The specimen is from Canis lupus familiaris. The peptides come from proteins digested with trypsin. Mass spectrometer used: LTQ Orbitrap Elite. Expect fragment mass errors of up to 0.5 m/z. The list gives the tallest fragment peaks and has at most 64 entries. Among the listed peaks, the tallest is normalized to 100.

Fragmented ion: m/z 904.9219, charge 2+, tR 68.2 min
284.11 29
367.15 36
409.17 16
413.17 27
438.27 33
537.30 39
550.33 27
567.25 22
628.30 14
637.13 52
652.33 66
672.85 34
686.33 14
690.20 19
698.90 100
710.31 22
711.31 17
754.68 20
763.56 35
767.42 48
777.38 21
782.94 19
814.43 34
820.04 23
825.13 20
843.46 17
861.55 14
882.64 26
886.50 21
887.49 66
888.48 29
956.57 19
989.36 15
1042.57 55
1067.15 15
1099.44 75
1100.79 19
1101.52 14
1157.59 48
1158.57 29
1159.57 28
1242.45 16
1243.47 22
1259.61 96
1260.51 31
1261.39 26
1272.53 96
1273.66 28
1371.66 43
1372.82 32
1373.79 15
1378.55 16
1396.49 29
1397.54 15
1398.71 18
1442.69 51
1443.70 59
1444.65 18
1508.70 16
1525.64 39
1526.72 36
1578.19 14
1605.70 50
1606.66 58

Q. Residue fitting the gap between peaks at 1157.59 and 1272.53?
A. Delta = 114.94; match: aspartate (D) (residue mass 115.03).

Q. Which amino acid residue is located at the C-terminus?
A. The residue is lysine (K).

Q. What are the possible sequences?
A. (cam)-LIEHC(cam)GFQDDVAYGK
Certainty: highly likely

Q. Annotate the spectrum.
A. 284.11 is b2; 367.15 is y3; 413.17 is b3; 438.27 is y4; 537.30 is y5; 550.33 is b4; 652.33 is y6; 686.33 is b11++; 698.90 is y12++; 710.31 is b5; 763.56 is y13++; 767.42 is y7 or b6; 820.04 is y14++; 886.50 is a7; 1042.57 is y9; 1099.44 is y10; 1157.59 is b9; 1158.57 is b9 isotope; 1259.61 is y11; 1260.51 is y11 isotope; 1272.53 is b10; 1273.66 is b10 isotope; 1371.66 is b11; 1372.82 is b11 isotope; 1378.55 is y12-H2O; 1396.49 is y12; 1397.54 is y12 isotope; 1442.69 is b12; 1508.70 is y13-NH3; 1525.64 is y13; 1526.72 is y13 isotope; 1605.70 is b13; 1606.66 is b13 isotope

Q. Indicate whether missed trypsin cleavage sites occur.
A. None.

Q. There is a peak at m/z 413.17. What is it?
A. The ion observed at m/z 413.17 is b3. It represents the first 3 residues (LIE), charge 1+.

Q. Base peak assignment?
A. m/z 698.90, ion y12++, the last 12 residues (HCGFQDDVAYGK), charge 2+.

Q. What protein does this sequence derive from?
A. Unconventional myosin-Id (MYO1D, F1PRN2), residues 662 to 676.